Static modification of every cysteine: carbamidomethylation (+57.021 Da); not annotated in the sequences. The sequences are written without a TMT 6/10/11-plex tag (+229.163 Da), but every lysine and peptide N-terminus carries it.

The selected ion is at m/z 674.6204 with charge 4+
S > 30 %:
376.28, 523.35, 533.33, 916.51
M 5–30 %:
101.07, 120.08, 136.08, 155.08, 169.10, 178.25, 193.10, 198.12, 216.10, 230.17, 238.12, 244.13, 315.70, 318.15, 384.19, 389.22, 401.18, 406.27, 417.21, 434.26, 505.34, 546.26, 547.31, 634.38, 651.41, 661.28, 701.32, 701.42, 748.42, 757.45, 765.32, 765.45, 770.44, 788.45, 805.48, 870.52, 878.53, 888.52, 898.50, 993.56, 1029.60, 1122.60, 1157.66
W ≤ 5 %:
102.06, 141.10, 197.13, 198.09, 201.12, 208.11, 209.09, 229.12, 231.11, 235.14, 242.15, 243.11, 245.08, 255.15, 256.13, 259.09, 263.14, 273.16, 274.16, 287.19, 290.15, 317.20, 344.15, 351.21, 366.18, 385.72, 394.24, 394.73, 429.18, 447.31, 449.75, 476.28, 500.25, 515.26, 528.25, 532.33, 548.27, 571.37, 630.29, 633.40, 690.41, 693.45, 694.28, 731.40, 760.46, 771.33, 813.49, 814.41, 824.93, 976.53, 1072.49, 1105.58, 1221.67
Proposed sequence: GFVPASQIQPGYVEDLNQFK
Reliability: very strong
Next best: none found
Modifications: only the fixed ones
Elemental formula: C119[13C]8H193N27[15N]2O35
Monoisotopic mass: 2694.4423 Da
Error: +3.8 ppm
Backbone bonds with an ion: 16 of 19
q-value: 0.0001
Source protein: 4-hydroxy-3-methylbut-2-enyl diphosphate reductase (ispH, B8G2Q3)
Residues: 408-427
Neutral mass: 2694.452 Da
Stretches of unproven order: P4-A5, P10-Y12
Matched peaks: 376.28 y1, 523.35 y2, 651.41 y3, 765.45 y4, 878.53 y5, 993.56 y6, 1122.60 y7, 1221.67 y8, 287.19 b1, 434.26 b2, 533.33 b3, 701.42 b5, 788.45 b6, 916.51 b7, 1029.60 b8, 1157.66 b9, 633.40 y3-H2O, 634.38 y3-NH3, 748.42 y4-NH3, 976.53 y6-NH3, 1105.58 y7-NH3, 824.93 y12-H2O++, 770.44 b6-H2O, 898.50 b7-H2O, 406.27 a2, 505.34 a3, 760.46 a6, 888.52 a7, 141.10 internal PA-CO, 155.08 internal PG, 169.10 internal PA, 197.13 internal VP, 198.09 internal SQ-H2O, 201.12 internal VE-CO, 216.10 internal SQ, 229.12 internal VE, 235.14 internal YV-CO, 238.12 internal PAS-H2O, 242.15 internal QI, 243.11 internal NQ, 245.08 internal ED, 256.13 internal PAS, 263.14 internal YV, 318.15 internal PGY, 344.15 internal VED, 384.19 internal PASQ, 417.21 internal PGYV, 546.26 internal PGYVE, 661.28 internal PGYVED, 101.07 Q immonium, 102.06 E immonium, 120.08 F immonium, 136.08 Y immonium, 230.17 cleaved tag

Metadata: The sample was taken from Desulfitobacterium hafniense DCB-2. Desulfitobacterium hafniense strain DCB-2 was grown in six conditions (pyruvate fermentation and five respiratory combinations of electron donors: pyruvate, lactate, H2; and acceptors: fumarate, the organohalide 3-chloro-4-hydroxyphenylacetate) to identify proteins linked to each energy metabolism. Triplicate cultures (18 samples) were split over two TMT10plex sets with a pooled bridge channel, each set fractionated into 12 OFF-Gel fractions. The sample: strain: DCB-2; material: cells; extract: OFF-Gel peptide fraction; fraction: 01. Enzyme: trypsin. Fragmentation by HCD; spectra measured on Orbitrap Fusion Lumos.